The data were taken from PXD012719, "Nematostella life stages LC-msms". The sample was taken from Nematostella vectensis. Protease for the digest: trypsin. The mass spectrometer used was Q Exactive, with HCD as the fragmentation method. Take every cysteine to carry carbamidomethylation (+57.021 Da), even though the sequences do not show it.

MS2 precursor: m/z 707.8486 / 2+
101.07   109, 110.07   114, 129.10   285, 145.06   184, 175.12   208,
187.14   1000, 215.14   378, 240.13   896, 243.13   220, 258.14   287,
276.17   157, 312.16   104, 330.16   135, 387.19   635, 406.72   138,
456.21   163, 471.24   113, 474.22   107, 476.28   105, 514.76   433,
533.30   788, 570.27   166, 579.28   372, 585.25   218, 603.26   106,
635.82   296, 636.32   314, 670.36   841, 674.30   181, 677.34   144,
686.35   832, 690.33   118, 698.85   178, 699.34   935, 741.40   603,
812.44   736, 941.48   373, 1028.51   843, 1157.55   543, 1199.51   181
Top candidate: [+43.0058]-TIESEAAHGTVTR 90%
Chemical formula: C57H95N19O23; Calculated mass: 1413.6848 Da; Error: -1.5 ppm; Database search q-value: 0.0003; From protein: Isocitrate dehydrogenase [NADP] (NEMVEDRAFT_v1g205753, A7S2F7); Taxon: Nematostella vectensis; Order not shown by the fragments: T10-V11
Fragment matches: 699.34 is p-17^2; 240.13 is b2-18; 1028.51 is y10; 670.36 is y6; 533.30 is y5; 812.44 is y8; 387.19 is b3; 741.40 is y7; 1157.55 is y11; 514.76 is y10^2; 215.14 is int IE-28; 941.48 is y9; 579.28 is y11^2; 636.32 is y12^2 13C; 635.82 is y12^2; 258.14 is b2; 243.13 is int IE; 585.25 is b5-18; 175.12 is y1; 145.06 is b1; 674.30 is b6; 570.27 is b11^2; 456.21 is b4-18; 276.17 is y2; 406.72 is y8^2; 330.16 is int IES; 110.07 is imm. H; 471.24 is y9^2; 474.22 is b4; 603.26 is b5; 476.28 is y4; 312.16 is int IES-18